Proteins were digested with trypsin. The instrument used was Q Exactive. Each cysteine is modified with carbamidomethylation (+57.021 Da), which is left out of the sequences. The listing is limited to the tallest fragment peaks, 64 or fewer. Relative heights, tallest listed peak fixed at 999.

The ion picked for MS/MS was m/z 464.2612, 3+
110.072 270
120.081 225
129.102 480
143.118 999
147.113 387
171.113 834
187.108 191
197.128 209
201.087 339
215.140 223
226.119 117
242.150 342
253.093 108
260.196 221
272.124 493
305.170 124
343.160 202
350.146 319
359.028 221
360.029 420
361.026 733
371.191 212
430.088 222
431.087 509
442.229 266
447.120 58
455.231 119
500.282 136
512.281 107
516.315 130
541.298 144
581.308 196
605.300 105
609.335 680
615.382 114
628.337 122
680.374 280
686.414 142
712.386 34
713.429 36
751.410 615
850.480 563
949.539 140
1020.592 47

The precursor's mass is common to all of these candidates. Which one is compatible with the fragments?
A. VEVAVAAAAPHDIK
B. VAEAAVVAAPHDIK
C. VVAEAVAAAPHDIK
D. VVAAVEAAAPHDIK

It is B, VAEAAVVAAPHDIK.

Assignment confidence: very high, 99%
Fragment ions:
143.118,a2
171.113,b2
609.335,y5
751.410,y7
850.480,y8
272.124,int. AEA
129.102,y1-H2O
147.113,y1
242.150,int. AAV
201.087,int. AE
350.146,int. PHD
680.374,y6
110.072,imm H
442.229,b5
260.196,y2
371.191,b4
343.160,int. AEAA
541.298,b6
949.539,y9
305.170,y5(2+)
253.093,int. HD
512.281,y4
1020.592,y10